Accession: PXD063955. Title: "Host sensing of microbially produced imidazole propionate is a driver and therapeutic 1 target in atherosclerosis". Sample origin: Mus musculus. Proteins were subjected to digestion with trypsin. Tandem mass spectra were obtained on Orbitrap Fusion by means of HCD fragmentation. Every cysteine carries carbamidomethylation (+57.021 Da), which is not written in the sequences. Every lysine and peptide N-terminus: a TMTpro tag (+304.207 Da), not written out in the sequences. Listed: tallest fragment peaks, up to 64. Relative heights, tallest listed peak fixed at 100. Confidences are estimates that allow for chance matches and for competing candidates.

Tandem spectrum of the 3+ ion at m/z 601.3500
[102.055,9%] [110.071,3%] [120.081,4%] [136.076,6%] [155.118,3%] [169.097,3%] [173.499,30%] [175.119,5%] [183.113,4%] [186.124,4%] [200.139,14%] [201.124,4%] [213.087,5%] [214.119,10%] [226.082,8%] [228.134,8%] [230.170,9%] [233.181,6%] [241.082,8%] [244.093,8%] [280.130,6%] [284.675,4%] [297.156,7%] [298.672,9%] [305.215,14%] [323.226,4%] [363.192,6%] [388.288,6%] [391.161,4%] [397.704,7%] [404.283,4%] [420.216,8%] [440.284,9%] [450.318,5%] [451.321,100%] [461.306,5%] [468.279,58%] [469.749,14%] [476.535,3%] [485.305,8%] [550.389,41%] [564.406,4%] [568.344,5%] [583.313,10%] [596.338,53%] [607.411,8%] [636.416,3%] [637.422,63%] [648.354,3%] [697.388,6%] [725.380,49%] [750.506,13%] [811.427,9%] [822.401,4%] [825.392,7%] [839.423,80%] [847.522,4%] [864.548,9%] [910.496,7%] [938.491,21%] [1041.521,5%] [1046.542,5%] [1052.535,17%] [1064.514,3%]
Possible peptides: {"YQENVNLSVK": "almost certain"}
PTMs: only the fixed ones
Chemical formula: C68[13C]14H134N16[15N]4O24
Error: +2.8 ppm
Bonds covered: 9 of 9
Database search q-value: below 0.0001
Precursor neutral mass: 1801.028 Da
Peak assignments:
102.055  E immonium
136.076  Y immonium
183.113  int(LS-H2O)
186.124  int(NV-CO)
200.139  int(NL-CO)
201.124  int(LS)
214.119  int(NV)
226.082  int(EN-H2O)
228.134  int(NL)
244.093  int(EN)
305.215  whole tag
440.284  a1+
451.321  y1+
468.279  b1+
550.389  y2+
568.344  a2+
596.338  b2+
637.422  y3+
697.388  a3+
725.380  b3+
750.506  y4+
811.427  a4+
822.401  b4-NH3+
839.423  b4+
847.522  y5-NH3+
864.548  y5+
910.496  a5+
938.491  b5+
1052.535  b6+